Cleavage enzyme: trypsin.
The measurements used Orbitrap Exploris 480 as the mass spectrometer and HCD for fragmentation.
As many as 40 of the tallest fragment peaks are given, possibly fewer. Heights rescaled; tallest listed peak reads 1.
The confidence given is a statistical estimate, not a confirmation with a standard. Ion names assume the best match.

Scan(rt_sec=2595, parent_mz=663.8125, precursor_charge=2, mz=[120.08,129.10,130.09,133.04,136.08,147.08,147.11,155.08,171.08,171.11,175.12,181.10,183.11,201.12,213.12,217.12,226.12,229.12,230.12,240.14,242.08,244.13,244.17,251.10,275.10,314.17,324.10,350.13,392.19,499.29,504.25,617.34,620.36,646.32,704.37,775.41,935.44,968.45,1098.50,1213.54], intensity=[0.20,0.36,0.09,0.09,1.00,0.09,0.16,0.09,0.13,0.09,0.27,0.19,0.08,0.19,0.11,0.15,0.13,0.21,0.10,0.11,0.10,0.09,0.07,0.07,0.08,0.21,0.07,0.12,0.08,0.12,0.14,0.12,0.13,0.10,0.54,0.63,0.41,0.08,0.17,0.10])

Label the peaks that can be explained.
ion	m/z
imm. C(cam)	133.04
imm. Y	136.08
y1+	175.12
a2+	201.12
b2+	229.12
int YC[Carbamidomethyl]	324.10
b3+	392.19
y4+	504.25
y5+	617.34
y6+	704.37
y7+	775.41
y8+	935.44
y9+	1098.50
y10+	1213.54

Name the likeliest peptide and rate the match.
LDYC[Carbamidomethyl]ASLNNTR, very strong, 99%

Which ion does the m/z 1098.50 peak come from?
What appears at m/z 1098.50 is y9+, namely the last 9 residues (YCASLNNTR), charge 1+.

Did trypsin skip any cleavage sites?
There are none.